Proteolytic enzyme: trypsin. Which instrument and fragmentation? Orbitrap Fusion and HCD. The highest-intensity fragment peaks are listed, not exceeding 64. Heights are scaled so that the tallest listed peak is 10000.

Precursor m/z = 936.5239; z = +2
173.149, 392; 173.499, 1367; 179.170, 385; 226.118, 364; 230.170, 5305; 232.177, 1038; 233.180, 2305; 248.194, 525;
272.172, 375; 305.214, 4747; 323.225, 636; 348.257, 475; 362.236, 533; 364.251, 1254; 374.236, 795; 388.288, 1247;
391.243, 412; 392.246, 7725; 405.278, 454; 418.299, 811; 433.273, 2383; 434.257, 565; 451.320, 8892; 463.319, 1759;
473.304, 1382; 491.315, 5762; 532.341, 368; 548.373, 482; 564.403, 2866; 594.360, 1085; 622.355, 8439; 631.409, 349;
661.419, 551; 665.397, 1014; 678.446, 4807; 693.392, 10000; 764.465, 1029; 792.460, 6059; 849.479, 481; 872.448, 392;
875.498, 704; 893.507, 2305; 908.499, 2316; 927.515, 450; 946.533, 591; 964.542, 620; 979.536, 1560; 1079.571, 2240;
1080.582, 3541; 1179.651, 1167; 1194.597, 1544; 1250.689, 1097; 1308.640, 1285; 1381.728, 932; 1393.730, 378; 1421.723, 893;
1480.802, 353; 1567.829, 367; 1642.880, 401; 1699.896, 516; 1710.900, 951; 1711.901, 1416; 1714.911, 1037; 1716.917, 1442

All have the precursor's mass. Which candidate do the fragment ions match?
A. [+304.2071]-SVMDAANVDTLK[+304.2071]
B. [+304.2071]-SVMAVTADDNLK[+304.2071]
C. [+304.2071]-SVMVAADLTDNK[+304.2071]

Candidate B, [+304.2071]-SVMAVTADDNLK[+304.2071].

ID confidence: very strong
Peak assignments: b4 = 693.392, y1 = 451.320, b3 = 622.355, b1 = 392.246, b5 = 792.460, b2 = 491.315, y3 = 678.446, intact tag = 305.214, y7 = 1080.582, y2 = 564.403, y5 = 908.499, b6 = 893.507, b8 = 1079.571, a2 = 463.319, y6 = 979.536, b9 = 1194.597, b2-18 = 473.304, b10 = 1308.640, a1 = 364.251, y8 = 1179.651, y9 = 1250.689, a3 = 594.360, a5 = 764.465, a4 = 665.397, y10 = 1381.728, b11 = 1421.723, b6-18 = 875.498, b7 = 964.542, b7-18 = 946.533, y3-17 = 661.419, parent-18^2 = 927.515, a11 = 1393.730, y11 = 1480.802